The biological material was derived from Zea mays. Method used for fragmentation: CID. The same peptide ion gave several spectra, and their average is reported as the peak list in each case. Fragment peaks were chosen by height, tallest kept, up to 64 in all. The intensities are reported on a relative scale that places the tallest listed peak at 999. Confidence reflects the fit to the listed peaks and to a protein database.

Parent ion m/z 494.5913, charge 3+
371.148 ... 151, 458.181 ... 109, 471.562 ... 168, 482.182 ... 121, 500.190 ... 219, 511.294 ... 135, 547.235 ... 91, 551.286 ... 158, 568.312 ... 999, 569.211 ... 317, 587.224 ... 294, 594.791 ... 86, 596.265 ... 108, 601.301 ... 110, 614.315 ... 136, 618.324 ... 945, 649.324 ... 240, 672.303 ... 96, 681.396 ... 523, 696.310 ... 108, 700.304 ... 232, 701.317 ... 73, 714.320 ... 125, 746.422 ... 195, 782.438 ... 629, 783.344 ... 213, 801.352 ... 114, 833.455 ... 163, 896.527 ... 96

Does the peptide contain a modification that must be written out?
No, nothing to report.

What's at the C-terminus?
Residue: lysine (K).

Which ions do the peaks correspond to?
[(568.312, "y5"), (782.438, "y7"), (681.396, "y6"), (569.211, "b6-H2O"), (587.224, "b6"), (649.324, "y12++"), (700.304, "b7"), (500.190, "internal PADSE"), (783.344, "b8-H2O"), (551.286, "y5-NH3"), (371.148, "b4"), (511.294, "y4"), (801.352, "b8"), (458.181, "b5"), (672.303, "a7"), (701.317, "b7 M+1")]

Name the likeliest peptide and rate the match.
SPADSELTIGVHQK (confident, 98%)

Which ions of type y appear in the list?
y4, y5, y6, y7 and y12.

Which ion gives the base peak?
The peak at m/z 568.312 is y5: the last 5 residues (GVHQK), charge 1+.

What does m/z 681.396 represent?
The ion at m/z 681.396 is y6, corresponding to the last 6 residues (IGVHQK), charge 1+.